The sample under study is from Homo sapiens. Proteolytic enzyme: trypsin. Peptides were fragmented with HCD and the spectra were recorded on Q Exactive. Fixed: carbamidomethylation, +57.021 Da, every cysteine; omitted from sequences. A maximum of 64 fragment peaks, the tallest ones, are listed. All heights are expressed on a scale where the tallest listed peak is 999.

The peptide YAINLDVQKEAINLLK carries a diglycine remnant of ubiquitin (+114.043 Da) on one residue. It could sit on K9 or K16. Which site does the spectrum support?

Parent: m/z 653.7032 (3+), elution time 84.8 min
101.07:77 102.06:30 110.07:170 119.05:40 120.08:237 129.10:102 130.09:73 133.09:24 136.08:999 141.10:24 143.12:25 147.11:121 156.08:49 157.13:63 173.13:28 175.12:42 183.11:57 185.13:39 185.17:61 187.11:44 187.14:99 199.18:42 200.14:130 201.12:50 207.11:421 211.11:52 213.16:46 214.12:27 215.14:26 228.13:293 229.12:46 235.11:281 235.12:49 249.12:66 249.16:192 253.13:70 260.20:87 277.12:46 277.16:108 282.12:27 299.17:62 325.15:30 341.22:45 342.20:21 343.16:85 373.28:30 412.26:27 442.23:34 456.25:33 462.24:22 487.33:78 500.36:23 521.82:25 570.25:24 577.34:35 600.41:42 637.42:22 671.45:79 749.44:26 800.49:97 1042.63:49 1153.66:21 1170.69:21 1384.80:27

Looking at y1 at 147.11, y3^2 at 187.14 and y7 at 800.49, the match is with K9, not with K16. The site is K9: YAINLDVQK[+114.0429]EAINLLK.

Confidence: confident
Annotation: y1 +K (147.11), y2 +L (260.20), y3 +L (373.28), y3^2 (187.14), y4 +N (487.33), y5 +I (600.41), y6 +A (671.45), y7 +E (800.49), y8 +K[+114.0429] (1042.63), y8^2 (521.82), y9 +Q (1170.69), y11 +DV (1384.80), y12^2 +L (749.44), b2 +YA (235.11), b4 +IN (462.24), y1-18 (129.10), y1-17 (130.09), y9-17 (1153.66), y9-17^2 (577.34), a2 (207.11), int(AI-28) (157.13), int(AI) (185.13), int(IN-28) (200.14), int(LD-28) (201.12), int(IN) (228.13), int(LD) (229.12), int(AIN) (299.17), int(INL) (341.22), int(NLD) (343.16), int(AINL) (412.26), int(NLDV) (442.23), int(INLD) (456.25), imm. Q (101.07), imm. E (102.06), imm. Y (136.08)